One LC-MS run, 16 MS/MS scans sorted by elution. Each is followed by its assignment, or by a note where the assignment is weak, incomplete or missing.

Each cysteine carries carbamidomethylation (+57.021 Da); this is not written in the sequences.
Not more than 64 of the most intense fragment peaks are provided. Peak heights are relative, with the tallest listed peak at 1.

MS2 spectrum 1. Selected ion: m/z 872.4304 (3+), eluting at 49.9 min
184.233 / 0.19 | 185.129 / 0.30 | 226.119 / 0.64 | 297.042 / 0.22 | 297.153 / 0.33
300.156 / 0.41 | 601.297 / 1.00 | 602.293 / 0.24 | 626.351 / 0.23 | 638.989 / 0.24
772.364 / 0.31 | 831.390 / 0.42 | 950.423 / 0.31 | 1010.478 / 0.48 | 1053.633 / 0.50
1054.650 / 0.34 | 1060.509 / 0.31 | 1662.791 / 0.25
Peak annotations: [(601.297, "y5"), (950.423, "y8"), (831.390, "y14^2"), (1010.478, "y18^2"), (185.129, "b2"), (300.156, "b3"), (226.119, "internal PQ")]
Interpretation: ALDPQASVATPLKEQ(+0.98)DSFDPDNQK (confidence 75%) or ALDPQASVATPLKEQDSFDPDNQK with an M+1 precursor (confidence 10%)
Precursor neutral mass: 2614.269 Da

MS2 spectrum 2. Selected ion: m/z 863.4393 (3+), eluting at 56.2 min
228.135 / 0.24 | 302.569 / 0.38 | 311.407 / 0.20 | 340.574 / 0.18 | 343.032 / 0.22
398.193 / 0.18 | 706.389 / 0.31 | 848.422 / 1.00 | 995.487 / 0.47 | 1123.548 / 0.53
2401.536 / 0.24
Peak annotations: [(848.422, "y7"), (995.487, "y8"), (1123.548, "y9"), (706.389, "b6"), (228.135, "internal VQ")]
Interpretation: RTFTTVVDNQTTVQFPVYQGER with an M+2 precursor (confidence 60%) or none of these (confidence 40%)
Precursor neutral mass: 2587.296 Da (M+2 peak)

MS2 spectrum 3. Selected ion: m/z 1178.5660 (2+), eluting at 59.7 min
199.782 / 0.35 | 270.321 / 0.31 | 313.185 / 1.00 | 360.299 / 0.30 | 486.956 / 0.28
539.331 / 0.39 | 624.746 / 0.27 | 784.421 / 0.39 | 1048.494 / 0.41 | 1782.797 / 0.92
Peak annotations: [(539.331, "y5"), (1782.797, "y15"), (313.185, "internal PSK")]
Interpretation: M(+15.99)IPSKPMCVESFTEYPPLGR with an M+1 precursor (confidence 55%) or none of these (confidence 45%)
Precursor neutral mass: 2355.117 Da (M+1 peak)

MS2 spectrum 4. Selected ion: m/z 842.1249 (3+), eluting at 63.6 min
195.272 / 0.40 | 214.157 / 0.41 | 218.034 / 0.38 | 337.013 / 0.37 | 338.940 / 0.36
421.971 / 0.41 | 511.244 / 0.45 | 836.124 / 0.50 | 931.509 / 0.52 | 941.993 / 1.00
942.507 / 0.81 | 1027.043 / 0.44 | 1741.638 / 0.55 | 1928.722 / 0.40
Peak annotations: [(931.509, "y8"), (941.993, "y17^2"), (1027.043, "y19^2"), (511.244, "b5-NH3"), (214.157, "a2"), (836.124, "precursor-NH3^3")]
Interpretation: QLTQGLPADEVLVLDKHFVGTSR with an M+1 precursor (confidence 60%) or none of these (confidence 40%)
Precursor neutral mass: 2523.353 Da (M+1 peak)

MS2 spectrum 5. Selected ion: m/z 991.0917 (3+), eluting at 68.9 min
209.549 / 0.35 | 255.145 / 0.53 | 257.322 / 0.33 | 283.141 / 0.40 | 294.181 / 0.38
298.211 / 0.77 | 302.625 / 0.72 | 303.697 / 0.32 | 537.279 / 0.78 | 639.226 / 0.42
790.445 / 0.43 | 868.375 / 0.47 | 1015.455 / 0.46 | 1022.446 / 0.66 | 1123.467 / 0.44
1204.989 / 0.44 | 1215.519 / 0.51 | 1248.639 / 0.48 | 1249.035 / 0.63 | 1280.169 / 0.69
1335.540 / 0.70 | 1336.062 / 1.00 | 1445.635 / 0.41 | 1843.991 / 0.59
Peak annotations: [(294.181, "y2"), (537.279, "y4"), (868.375, "y7"), (1015.455, "y8"), (1215.519, "y10"), (1123.467, "y18^2"), (1204.989, "y19^2"), (1335.540, "y22^2"), (283.141, "b4-H2O")]
Interpretation: GGSVSSSYWQNEDETKEAFTDDGWFK with an M+1 precursor (confidence 30%) or GGSVSSSYWQN(+0.98)EDETKEAFTDDGWFK (confidence 25%) or GGSVSSSYWQ(+0.98)NEDETKEAFTDDGWFK (confidence 5%) or none of these (confidence 40%)
Precursor neutral mass: 2970.253 Da (M+1 peak)

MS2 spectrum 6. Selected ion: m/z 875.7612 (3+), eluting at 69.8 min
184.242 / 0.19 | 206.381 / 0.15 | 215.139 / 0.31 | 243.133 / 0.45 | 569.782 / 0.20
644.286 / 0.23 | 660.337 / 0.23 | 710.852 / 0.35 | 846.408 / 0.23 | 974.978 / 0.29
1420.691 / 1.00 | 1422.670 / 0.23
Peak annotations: [(660.337, "y6"), (846.408, "y7"), (1420.691, "y12"), (710.852, "y12^2"), (243.133, "b2"), (215.139, "a2")]
Interpretation: IETDAFGEIEVPADKYWGAQTQR with an M+1 precursor (confidence 60%) or none of these (confidence 40%)
Precursor neutral mass: 2624.262 Da (M+1 peak)

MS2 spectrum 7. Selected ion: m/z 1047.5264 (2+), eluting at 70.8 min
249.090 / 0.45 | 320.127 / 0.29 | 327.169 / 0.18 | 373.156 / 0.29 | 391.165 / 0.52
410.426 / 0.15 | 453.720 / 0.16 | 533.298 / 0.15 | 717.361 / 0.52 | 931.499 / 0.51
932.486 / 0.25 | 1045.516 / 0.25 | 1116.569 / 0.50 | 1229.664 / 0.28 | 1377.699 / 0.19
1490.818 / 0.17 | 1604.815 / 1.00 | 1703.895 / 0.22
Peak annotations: [(931.499, "y8"), (1116.569, "y10"), (1229.664, "y11"), (1604.815, "y15"), (1703.895, "y16"), (249.090, "b2"), (320.127, "b3"), (391.165, "b4"), (717.361, "y6-H2O"), (327.169, "b4-CH4SO"), (373.156, "b4-H2O")]
Interpretation: M(+15.99)TAAVGGNFIANPVW(+15.99)STLGR (confidence 35%) or none of these (confidence 65%)
Precursor neutral mass: 2093.038 Da

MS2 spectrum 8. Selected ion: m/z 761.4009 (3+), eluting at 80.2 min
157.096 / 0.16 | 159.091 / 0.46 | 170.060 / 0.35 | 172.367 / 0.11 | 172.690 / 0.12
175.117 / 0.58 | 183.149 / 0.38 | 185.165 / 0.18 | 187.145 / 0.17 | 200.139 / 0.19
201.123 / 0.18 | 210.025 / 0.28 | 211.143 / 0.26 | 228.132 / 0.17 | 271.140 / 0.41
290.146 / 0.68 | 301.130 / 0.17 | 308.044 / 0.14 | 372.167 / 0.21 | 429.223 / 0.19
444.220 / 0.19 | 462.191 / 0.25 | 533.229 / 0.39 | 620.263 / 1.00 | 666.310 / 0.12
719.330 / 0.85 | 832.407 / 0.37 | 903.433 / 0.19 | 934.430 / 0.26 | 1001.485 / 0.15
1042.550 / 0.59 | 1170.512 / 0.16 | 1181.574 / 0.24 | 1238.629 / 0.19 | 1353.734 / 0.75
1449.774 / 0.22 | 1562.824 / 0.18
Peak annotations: [(175.117, "y1"), (290.146, "y2"), (462.191, "y4"), (533.229, "y5"), (620.263, "y6"), (719.330, "y7"), (832.407, "y8"), (1042.550, "y10"), (1353.734, "y13"), (157.096, "b2"), (271.140, "b3"), (1238.629, "b11"), (183.149, "internal LP-CO"), (211.143, "internal LP"), (301.130, "internal NW"), (372.167, "internal SFH"), (159.091, "imm W")]
Interpretation: GVNWVSFHPTLPLIVSAGDDR with an M+2 precursor (confidence 99%)
Mods: none; Formula: C104H158N28O30; Explained intensity: 67%; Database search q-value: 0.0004; Precursor neutral mass: 2281.181 Da (M+2 peak)

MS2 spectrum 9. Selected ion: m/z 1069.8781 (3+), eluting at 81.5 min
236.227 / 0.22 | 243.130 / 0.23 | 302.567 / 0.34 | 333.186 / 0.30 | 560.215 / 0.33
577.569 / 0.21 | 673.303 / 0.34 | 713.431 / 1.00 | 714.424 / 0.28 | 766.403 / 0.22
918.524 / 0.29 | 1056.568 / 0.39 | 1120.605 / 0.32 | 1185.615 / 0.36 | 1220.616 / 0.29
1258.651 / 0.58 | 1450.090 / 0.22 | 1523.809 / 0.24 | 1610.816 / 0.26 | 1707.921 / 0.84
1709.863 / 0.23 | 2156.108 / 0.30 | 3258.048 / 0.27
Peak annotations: [(333.186, "y3"), (713.431, "y7"), (1707.921, "y16"), (918.524, "y17^2"), (1056.568, "y19^2"), (1120.605, "y21^2"), (1258.651, "y23^2"), (243.130, "b2"), (560.215, "b5-H2O"), (673.303, "b6-H2O")]
Interpretation: ELMM(+15.99)GIFEAGFEKPSPIQEETIPVALTGR with an M+1 precursor (confidence 55%) or ELM(+15.99)MGIFEAGFEKPSPIQEETIPVALTGR with an M+1 precursor (confidence 35%)
Precursor neutral mass: 3206.612 Da (M+1 peak)

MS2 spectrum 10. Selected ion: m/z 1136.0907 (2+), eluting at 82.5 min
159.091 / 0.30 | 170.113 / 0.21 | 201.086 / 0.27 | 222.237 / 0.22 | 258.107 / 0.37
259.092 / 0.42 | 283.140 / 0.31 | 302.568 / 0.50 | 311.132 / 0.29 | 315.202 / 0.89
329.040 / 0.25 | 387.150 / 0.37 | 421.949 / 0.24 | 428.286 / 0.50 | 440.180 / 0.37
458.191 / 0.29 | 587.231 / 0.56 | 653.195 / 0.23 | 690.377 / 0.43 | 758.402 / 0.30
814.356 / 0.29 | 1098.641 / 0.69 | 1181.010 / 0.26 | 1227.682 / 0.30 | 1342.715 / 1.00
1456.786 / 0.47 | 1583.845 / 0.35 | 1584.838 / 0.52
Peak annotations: [(315.202, "y3"), (428.286, "y4"), (690.377, "y6"), (1098.641, "y10"), (1227.682, "y11"), (1342.715, "y12"), (1583.845, "y14"), (201.086, "b2"), (258.107, "b3"), (458.191, "b5"), (587.231, "b6"), (814.356, "b8"), (311.132, "b4-H2O"), (440.180, "b5-H2O"), (259.092, "internal EE"), (387.150, "internal GAEE"), (1584.838, "y14 13C")]
Interpretation: EAGAEEVQIDEPVLVFDLPAK with an M+2 precursor (confidence 99%)
Mods: none; Formula: C102H161N23O35; Explained intensity: 71%; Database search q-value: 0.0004; Precursor neutral mass: 2270.167 Da (M+2 peak)

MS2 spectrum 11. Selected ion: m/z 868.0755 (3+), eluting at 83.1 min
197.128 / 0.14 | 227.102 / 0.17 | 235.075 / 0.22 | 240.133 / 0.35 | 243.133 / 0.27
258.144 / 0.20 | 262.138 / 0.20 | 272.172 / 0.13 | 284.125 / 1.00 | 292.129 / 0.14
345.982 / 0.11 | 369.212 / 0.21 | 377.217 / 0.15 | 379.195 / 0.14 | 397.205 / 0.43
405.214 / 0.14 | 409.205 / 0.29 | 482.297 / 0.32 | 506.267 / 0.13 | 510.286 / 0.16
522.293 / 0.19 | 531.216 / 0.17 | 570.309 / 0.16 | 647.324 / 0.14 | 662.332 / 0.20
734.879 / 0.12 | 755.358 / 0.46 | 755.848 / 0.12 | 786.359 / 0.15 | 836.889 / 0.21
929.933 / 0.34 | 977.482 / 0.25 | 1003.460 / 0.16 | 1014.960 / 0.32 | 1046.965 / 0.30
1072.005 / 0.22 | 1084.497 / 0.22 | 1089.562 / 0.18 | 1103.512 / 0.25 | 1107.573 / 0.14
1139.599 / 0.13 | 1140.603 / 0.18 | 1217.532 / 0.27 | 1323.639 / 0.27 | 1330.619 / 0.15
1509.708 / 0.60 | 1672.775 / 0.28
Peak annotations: no ion series assigned
Interpretation: unknown
Precursor neutral mass: 2601.205 Da

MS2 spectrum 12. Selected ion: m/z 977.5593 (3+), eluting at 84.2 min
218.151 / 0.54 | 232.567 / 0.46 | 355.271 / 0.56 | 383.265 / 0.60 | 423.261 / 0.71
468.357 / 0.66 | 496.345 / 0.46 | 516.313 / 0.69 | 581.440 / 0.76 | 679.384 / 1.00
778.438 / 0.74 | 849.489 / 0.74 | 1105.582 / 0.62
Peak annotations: [(218.151, "y2"), (516.313, "y5"), (679.384, "y6"), (778.438, "y7"), (849.489, "y8"), (1105.582, "y10"), (355.271, "b3"), (468.357, "b4"), (581.440, "b5")]
Interpretation: LKLLLPFLEATLATGNQQQAVYNALAK with an M+2 precursor (confidence 85%) or none of these (confidence 15%)
Mods: none; Formula: C135H222N34O38; Explained intensity: 74%; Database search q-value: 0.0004; Precursor neutral mass: 2929.656 Da (M+2 peak)

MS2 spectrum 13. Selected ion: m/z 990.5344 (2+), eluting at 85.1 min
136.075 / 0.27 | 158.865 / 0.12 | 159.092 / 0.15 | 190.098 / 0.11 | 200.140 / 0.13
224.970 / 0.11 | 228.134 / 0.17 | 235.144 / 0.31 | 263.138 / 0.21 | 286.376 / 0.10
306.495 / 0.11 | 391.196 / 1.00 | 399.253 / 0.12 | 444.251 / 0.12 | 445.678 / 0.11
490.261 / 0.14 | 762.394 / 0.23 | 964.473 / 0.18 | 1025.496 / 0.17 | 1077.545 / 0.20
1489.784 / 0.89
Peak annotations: [(762.394, "y8"), (964.473, "y10"), (1077.545, "y11"), (1489.784, "y15"), (263.138, "b2"), (391.196, "b3"), (490.261, "b4"), (235.144, "a2"), (200.140, "internal VQ-CO"), (228.134, "internal VQ"), (136.075, "imm Y")]
Interpretation: YVQVPTTLLAMVDSSIGGK with an M+1 precursor (confidence 90%)
Mods: none; Formula: C88H147N21O28S; Explained intensity: 75%; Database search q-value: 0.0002; Precursor neutral mass: 1979.054 Da (M+1 peak)

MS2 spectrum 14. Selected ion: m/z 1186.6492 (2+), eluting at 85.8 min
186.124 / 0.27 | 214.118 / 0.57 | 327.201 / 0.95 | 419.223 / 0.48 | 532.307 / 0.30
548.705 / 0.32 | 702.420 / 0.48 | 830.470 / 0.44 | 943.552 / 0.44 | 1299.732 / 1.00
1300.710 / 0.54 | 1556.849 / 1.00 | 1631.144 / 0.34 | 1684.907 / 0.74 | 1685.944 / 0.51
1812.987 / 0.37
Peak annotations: [(419.223, "y5"), (532.307, "y6"), (702.420, "y8"), (830.470, "y9"), (943.552, "y10"), (1299.732, "y14"), (1556.849, "y17"), (1684.907, "y19"), (1812.987, "y21"), (214.118, "b2"), (327.201, "b3"), (186.124, "a2")]
Interpretation: NVLMTGAGAGSIGAEVLQGLISGGAK with an M+1 precursor (confidence 90%)
Mods: none; Formula: C101H175N29O34S; Explained intensity: 80%; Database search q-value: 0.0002; Precursor neutral mass: 2371.284 Da (M+1 peak)

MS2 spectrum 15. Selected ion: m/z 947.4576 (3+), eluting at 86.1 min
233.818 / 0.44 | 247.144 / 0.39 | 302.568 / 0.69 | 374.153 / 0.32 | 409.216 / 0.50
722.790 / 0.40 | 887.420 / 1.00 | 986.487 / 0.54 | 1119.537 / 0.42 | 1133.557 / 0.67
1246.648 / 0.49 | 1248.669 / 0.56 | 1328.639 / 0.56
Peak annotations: [(409.216, "y3"), (887.420, "y7"), (986.487, "y8"), (1133.557, "y9"), (1246.648, "y10"), (247.144, "internal FV")]
Interpretation: WMM(+15.99)GNLASGGAAGATSLLFVYSLDYAR with an M+2 precursor (confidence 25%) or WM(+15.99)MGNLASGGAAGATSLLFVYSLDYAR with an M+2 precursor (confidence 25%) or W(+15.99)MMGNLASGGAAGATSLLFVYSLDYAR with an M+2 precursor (confidence 5%) or WM(+15.99)MGN(+0.98)LASGGAAGATSLLFVYSLDYAR with an M+1 precursor (confidence 5%) or none of these (confidence 40%)
Precursor neutral mass: 2839.351 Da (M+2 peak)

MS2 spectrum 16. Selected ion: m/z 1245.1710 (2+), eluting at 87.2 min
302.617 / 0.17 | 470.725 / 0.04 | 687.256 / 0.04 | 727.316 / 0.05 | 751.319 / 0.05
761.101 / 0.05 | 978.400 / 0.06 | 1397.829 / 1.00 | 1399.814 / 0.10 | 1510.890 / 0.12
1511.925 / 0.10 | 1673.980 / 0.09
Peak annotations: [(1397.829, "y13"), (1673.980, "y15"), (978.400, "b8")]
Interpretation: AELEDEQYIPLSSTLEGLVILR with an M+1 precursor (confidence 60%) or none of these (confidence 40%)
Precursor neutral mass: 2488.327 Da (M+1 peak)

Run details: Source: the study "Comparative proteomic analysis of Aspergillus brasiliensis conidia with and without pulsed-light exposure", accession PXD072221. The material is from Aspergillus brasiliensis CBS 101740. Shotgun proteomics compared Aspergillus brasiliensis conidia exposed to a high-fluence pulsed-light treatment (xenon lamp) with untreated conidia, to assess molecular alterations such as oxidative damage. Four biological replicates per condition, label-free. Sample conditions: strain: CBS 101740; material: conidia; treatment: untreated control; dose: 0 J/cm2. Digestion of the proteins employed trypsin. Measurements were performed with Q Exactive HF as the instrument.